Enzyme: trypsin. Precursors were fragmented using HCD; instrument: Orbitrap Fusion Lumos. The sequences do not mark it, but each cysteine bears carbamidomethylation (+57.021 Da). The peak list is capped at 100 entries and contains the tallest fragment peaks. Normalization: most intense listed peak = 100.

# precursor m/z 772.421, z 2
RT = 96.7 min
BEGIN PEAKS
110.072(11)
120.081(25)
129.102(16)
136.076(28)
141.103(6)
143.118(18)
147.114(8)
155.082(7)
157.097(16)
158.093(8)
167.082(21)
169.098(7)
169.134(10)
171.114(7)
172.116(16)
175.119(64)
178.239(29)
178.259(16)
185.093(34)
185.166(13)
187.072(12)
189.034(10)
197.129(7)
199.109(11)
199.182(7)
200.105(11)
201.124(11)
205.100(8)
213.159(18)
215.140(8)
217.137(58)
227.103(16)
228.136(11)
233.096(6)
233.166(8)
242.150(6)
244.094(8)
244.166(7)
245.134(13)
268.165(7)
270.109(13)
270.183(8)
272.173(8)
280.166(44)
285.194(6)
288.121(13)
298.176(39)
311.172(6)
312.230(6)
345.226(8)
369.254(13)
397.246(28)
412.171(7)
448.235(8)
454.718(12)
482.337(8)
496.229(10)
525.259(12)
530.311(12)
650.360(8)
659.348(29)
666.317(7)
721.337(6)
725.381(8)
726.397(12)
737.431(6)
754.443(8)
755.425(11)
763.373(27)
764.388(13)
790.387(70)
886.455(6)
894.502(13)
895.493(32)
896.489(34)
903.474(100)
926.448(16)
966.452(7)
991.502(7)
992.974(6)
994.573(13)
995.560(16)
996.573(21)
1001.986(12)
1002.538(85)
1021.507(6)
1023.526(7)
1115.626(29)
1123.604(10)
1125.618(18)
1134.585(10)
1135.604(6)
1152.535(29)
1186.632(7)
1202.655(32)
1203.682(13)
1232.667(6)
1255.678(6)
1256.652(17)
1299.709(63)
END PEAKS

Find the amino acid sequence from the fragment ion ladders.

Since the precursor at m/z 772.421 has charge 2+, its neutral mass is 1542.827 Da.

y series, read from the C-terminus, beginning at water plus a proton (19.018):
y1 175.119: +156.101 = R
y3 345.226: +170.107 = tentatively A + V, or G + L/I, order unknown
y5 530.311: +185.085 = tentatively A + N, or G + Q, order unknown
y6 659.348: +129.037 = E
y7 790.387: +131.039 = M
y8 903.474: +113.087 = L/I
y9 1002.538: +99.064 = V
y10 1115.626: +113.088 = L/I
y11 1202.655: +87.029 = S
y12 1299.709: +97.054 = P
From the end of the y ladder to the whole peptide (MH+): 244.13 = tentatively F + P, or L/I + M, order unknown

b ladder as read from the N-terminus, with a proton (1.007) as the base:
b2 245.134: +244.127 = tentatively F + P, or L/I + M, order unknown
b(n) 1256.652: +1011.518 = residues not identified by this step
How far from the last b ion to MH+ minus water? 269.17 = tentatively L/I + R, order unknown

Joining the ladders at b 1256.652 and y 345.226: 57.04 = G
Joining the ladders at b 1256.652 and y 175.119: 113.07 = L/I

What the steps support is [244.127]PSLVLME[185.085]GLR; they leave the rest open. Any L could be I.

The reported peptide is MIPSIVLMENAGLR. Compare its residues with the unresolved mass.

The gap of 244.127 is MI, calculated 244.125.
The gap of 185.085 is NA, calculated 185.080.
Total: 1542.826 Da calculated, 1542.827 Da from the precursor.

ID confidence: very high
Labelled peaks: [(903.474, "y8"), (1002.538, "y9"), (790.387, "y7"), (175.119, "y1"), (1299.709, "y12"), (217.137, "a2"), (280.166, "int(IPS-H2O)"), (298.176, "int(IPS)"), (1202.655, "y11"), (659.348, "y6"), (1115.626, "y10"), (397.246, "int(PSIV)"), (1256.652, "b12"), (245.134, "b2"), (530.311, "y5"), (158.093, "y1-NH3"), (345.226, "y3"), (650.360, "y12²⁺"), (242.150, "int(AGL)"), (886.455, "y8-NH3")]